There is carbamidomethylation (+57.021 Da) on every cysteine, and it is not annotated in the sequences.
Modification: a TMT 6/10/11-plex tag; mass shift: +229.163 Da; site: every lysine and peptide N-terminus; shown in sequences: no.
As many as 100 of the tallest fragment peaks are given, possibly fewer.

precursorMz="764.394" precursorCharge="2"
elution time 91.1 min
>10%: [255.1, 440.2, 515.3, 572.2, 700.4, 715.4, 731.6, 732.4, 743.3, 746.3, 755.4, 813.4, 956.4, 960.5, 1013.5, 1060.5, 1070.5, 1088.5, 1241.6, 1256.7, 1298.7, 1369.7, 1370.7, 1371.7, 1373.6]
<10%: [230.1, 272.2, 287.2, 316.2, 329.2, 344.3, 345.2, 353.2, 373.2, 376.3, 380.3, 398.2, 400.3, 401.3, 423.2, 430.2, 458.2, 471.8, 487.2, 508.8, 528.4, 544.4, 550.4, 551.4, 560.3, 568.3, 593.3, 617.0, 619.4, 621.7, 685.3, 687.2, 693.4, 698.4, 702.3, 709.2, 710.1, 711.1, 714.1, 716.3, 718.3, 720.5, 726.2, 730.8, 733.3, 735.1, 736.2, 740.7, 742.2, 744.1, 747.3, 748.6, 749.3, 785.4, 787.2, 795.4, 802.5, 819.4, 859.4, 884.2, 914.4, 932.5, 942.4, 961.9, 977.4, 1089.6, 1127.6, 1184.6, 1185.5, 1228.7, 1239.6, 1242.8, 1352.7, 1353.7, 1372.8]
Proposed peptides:
1. GGGGGGPGSFQPAPR (confident)
PTMs: only the fixed ones | Elemental formula: C63[13C]4H103N20[15N]O20 | Matched intensity: 53% | Cleavages seen: 12 of 14 | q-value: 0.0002 | Neutral mass: 1526.773 Da | Stretches of unproven order: P12-A13, P14-R15
Marked peaks: 255.1 (y2-NH3+), 272.2 (y2+), 287.2 (b1+), 316.2 (a2+), 344.3 (b2+), 373.2 (a3+), 401.3 (b3+), 423.2 (y4-NH3+), 440.2 (y4+ or b4-H2O+), 458.2 (b4+), 487.2 (a5+), 515.3 (b5+), 544.4 (a6+), 550.4 (y5-H2O+), 551.4 (y5-H2O+ 13C), 568.3 (y5+), 572.2 (b6+), 715.4 (y6+), 716.3 (y6+ 13C), 726.2 (b8+), 755.4 (p-H2O++), 795.4 (b9-H2O+), 802.5 (y7+), 813.4 (b9+), 859.4 (y8+), 932.5 (a10+), 942.4 (b10-H2O+), 956.4 (y9+), 960.5 (b10+), 1013.5 (y10+), 1060.5 (a11+), 1070.5 (y11+), 1088.5 (b11+), 1089.6 (b11+ 13C), 1127.6 (y12+), 1184.6 (y13+), 1228.7 (a13+), 1239.6 (b13-NH3+), 1241.6 (y14+), 1242.8 (y14+ 13C), 1256.7 (b13+)

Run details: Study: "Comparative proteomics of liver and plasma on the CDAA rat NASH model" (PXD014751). organism=Rattus norvegicus. Sample conditions: strain: Han Wistar (RjHan:WI); time: 12 weeks on diet; diet: CDAA and CSAA animals mixed in one TMT plex. The protease used was trypsin. Instrument: Orbitrap Fusion Lumos, CID. Fragments were measured at unit resolution, so match them within 0.5 m/z.